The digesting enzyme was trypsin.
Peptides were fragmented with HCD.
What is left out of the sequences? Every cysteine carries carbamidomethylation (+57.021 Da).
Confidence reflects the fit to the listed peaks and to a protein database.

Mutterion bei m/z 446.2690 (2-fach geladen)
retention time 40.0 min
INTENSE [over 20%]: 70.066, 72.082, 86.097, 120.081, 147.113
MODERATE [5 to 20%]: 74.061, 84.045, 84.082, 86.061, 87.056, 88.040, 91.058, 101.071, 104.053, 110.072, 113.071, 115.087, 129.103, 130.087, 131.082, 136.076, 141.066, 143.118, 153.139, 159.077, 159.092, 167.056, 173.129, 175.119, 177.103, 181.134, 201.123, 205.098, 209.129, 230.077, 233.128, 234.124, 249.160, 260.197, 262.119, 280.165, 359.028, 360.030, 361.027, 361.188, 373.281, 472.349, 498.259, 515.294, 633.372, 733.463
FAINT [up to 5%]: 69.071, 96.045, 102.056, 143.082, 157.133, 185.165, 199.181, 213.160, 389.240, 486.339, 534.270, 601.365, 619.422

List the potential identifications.
GTNFVLLK
Chance of being right: 99%

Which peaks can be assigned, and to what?
147.113: y1+; 260.197: y2+; 373.281: y3+; 472.349: y4+; 619.422: y5+; 733.463: y6+; 159.077: b2+; 129.103: y1-H2O+; 130.087: y1-NH3+; 141.066: b2-H2O+; 131.082: a2+; 185.165: int. VL-CO; 213.160: int. VL; 234.124: int. NF-CO; 262.119: int. NF; 361.188: int. NFV; 72.082: V immonium; 74.061: T immonium; 84.082: K-NH3 immonium; 86.097: L/I immonium; 87.056: N immonium; 120.081: F immonium

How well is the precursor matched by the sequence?
From the calculated m/z, 446.2686, an error of +1.0 ppm follows.

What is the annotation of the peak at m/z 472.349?
The ion observed at m/z 472.349 is y4+. It represents the last 4 residues (VLLK), charge 1+.